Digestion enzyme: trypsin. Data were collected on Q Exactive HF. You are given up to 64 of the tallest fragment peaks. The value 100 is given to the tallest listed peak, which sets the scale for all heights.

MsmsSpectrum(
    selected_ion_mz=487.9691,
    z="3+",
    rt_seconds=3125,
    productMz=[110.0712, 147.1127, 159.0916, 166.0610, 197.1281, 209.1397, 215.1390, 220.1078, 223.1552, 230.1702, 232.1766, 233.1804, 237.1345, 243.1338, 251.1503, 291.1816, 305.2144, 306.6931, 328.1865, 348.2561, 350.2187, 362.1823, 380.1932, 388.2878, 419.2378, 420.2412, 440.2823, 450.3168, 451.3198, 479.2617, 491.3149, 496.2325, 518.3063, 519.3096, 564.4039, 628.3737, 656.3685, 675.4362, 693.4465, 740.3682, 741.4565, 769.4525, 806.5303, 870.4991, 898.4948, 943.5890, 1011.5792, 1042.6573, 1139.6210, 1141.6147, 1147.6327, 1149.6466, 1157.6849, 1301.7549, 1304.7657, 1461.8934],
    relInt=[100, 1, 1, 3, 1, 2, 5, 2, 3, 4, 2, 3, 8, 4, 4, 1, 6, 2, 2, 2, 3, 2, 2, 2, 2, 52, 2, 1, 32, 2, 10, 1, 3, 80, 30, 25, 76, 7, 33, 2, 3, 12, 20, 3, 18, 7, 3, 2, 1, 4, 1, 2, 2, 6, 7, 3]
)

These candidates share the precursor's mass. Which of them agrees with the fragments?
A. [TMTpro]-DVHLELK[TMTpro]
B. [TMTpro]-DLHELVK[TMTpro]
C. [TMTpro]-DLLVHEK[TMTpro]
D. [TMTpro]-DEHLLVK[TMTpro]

It is A, [TMTpro]-DVHLELK[TMTpro].

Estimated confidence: 0.99
Annotation:
- 451.3198: y1 +K[TMTpro]
- 564.4039: y2 +L
- 693.4465: y3 +E
- 806.5303: y4 +L
- 943.5890: y5 +H
- 1042.6573: y6 +V
- 420.2412: b1 +[TMTpro]-D
- 519.3096: b2 +V
- 656.3685: b3 +H
- 769.4525: b4 +L
- 898.4948: b5 +E
- 1011.5792: b6 +L
- 675.4362: y3-H2O
- 491.3149: a2
- 628.3737: a3
- 741.4565: a4
- 870.4991: a5
- 1461.8934: precursor
- 209.1397: internal-VH-CO
- 215.1390: internal-LE-CO
- 223.1552: internal-HL-CO
- 237.1345: internal-VH
- 243.1338: internal-LE
- 251.1503: internal-HL
- 350.2187: internal-VHL
- 362.1823: internal-HLE-H2O
- 380.1932: internal-HLE
- 479.2617: internal-VHLE
- 110.0712: imm(H)
- 305.2144: cleaved tag